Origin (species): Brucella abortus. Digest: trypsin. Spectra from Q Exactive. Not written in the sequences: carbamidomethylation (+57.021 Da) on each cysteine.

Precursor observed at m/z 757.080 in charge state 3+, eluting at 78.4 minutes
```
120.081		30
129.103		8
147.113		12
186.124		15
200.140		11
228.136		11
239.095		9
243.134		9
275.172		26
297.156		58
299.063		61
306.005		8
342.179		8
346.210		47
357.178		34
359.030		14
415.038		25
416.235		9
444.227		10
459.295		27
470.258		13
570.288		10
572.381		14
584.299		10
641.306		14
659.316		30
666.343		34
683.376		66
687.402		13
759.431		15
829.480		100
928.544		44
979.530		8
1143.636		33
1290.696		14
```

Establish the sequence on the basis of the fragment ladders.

The precursor ion at m/z 757.080 carries charge 3+, so its neutral mass is 2268.218 Da.

y ions: C-terminus first, starting mass water plus a proton (19.018):
y1 147.113: +128.095 = K
y2 275.172: +128.059 = Q
y3 346.210: +71.038 = A
y4 459.295: +113.085 = L/I
y5 572.381: +113.086 = L/I
y6 687.402: +115.021 = D
y8 829.480: +142.078 = a gap consistent with A + A
y9 928.544: +99.064 = V
y11 1143.636: +215.092 = possibly N + T, or Q + S
y12 1290.696: +147.060 = F
Subtract the last y ion from the whole peptide (MH+): 978.53 = a gap that this step does not resolve

Stepping through the b ions from the N-terminus, beginning from a proton (1.007):
b2 243.134: +242.127 = possibly E + L/I, or K + N
b3 357.178: +114.044 = N
b4 470.258: +113.080 = L/I
b5 584.299: +114.041 = N
b6 683.376: +99.077 = V
b? 979.530: +296.154 = a gap that this step does not resolve

Partial sequence: [gap 242.127]NLNV[gap 296.154]F[gap 215.092]V[gap 142.078]DLLAQK. I and L are not distinguished.

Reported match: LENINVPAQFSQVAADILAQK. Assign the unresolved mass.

242.127 = LE (calculated 242.127)
296.154 = PAQ (calculated 296.148)
215.092 = SQ (calculated 215.091)
142.078 = AA (calculated 142.074)
Peptide mass: 2268.211 Da (calculated).

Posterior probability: 0.99
Peak assignments: 120.08 [imm F]; 129.10 [y(1)-18]; 147.11 [y(1)]; 200.14 [internal-NI-28]; 228.14 [internal-NI]; 243.13 [b(2)]; 275.17 [y(2)]; 297.16 [internal-PAQ]; 342.18 [internal-NIN]; 346.21 [y(3)]; 357.18 [b(3)]; 444.23 [internal-PAQF]; 459.30 [y(4)]; 470.26 [b(4)]; 572.38 [y(5)]; 584.30 [b(5)]; 659.32 [internal-PAQFSQ]; 666.34 [b(6)-17]; 683.38 [b(6)]; 687.40 [y(6)]; 829.48 [y(8)]; 928.54 [y(9)]; 979.53 [b(9)]; 1143.64 [y(11)]; 1290.70 [y(12)]